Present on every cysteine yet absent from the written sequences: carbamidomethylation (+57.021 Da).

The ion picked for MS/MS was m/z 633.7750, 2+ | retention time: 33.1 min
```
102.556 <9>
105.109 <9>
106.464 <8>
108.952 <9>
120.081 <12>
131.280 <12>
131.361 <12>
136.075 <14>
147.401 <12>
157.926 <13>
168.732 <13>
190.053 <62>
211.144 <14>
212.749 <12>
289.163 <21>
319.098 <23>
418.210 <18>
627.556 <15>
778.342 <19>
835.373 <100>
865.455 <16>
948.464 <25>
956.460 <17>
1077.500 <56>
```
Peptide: (+42.01)-M(+15.99)ELGSCLEGGR
Confidence: firm
Elemental formula: C49H83N15O20S2
Calculated mass: 1265.5380 Da
Precursor error: -2.0 ppm
Backbone bonds with an ion: 6 of 10
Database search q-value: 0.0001
Source protein: Tyrosyl-DNA phosphodiesterase 2 (TDP2, O95551)
Position in protein: 1-11
Measured neutral mass: 1265.535 Da
Peak assignments: 190.05: b1 | 289.16: y3 | 319.10: b2 | 418.21: y4 | 778.34: y7 | 835.37: y8 | 948.46: y9 | 1077.50: y10

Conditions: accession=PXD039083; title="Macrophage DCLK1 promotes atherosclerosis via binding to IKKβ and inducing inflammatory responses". The specimen is from Homo sapiens. Sample details: strain: HEK293T; material: cell lysate immunoprecipitate; genotype: Flag-DCLK1 overexpression; extract: co-immunoprecipitation. For digestion, trypsin was used. The instrument in this experiment was Q Exactive Plus; ions were fragmented by HCD.